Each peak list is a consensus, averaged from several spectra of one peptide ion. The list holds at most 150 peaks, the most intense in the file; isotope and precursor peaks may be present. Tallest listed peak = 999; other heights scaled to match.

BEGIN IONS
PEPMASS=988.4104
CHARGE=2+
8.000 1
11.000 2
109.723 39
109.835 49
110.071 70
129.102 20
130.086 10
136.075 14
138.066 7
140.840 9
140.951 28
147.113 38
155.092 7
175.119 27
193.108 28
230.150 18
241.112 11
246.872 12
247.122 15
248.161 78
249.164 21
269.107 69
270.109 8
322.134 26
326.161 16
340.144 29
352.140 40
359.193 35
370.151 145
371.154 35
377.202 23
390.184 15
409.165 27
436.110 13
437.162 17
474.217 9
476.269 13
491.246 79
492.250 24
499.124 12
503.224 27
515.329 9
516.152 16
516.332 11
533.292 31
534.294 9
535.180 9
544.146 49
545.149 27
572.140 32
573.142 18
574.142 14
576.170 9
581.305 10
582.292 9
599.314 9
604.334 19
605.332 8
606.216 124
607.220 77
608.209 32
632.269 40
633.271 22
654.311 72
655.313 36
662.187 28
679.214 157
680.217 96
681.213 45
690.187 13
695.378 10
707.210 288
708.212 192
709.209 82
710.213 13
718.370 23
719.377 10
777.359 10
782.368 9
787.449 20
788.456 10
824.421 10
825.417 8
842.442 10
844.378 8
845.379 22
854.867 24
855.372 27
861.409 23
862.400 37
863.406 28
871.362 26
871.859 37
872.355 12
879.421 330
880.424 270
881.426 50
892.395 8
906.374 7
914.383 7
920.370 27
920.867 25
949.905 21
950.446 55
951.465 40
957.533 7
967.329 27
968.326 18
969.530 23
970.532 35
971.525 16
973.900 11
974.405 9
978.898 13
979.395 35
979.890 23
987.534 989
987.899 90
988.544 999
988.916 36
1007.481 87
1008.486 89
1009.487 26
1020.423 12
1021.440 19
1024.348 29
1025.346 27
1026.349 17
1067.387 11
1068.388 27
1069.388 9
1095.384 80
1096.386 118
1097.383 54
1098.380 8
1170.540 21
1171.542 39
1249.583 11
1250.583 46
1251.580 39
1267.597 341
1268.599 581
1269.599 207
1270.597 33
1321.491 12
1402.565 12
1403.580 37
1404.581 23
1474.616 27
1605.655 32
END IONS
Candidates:
* YCHMACPYGAPQYNETK 0.99
Mods: none; Chemical formula: C86H122N22O26S3; Bonds covered: 12 of 16; Residues the ladder does not order: Y1-M4, G9-A10
Marked peaks:
1267.597 y11
879.421 y7
880.424 y7 isotope
606.216 b5
1008.486 y9 isotope
1007.481 y9
491.246 y4
248.161 y2
607.220 b5 isotope
654.311 y5
110.071 imm. H
881.426 y7 2nd isotope
632.269 int PQYNE
147.113 y1
862.400 y7-NH3
655.313 y5 isotope
359.193 y3-H2O
979.395 parent-H2O 2+
340.144 int HMA
863.406 y7-NH3 isotope
503.224 int PQYN
1009.487 y9 2nd isotope
492.250 y4 isotope
377.202 y3
979.890 parent-H2O 2+ isotope
861.409 y7-H2O
633.271 int PQYNE isotope
1170.540 y10
249.164 y2 isotope
129.102 y1-H2O
230.150 y2-H2O
136.075 imm. Y
1249.583 y11-H2O
130.086 y1-NH3
782.368 y6
535.180 b4
474.217 y4-NH3

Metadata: Source species: Escherichia coli. Note that fragmentation was by HCD.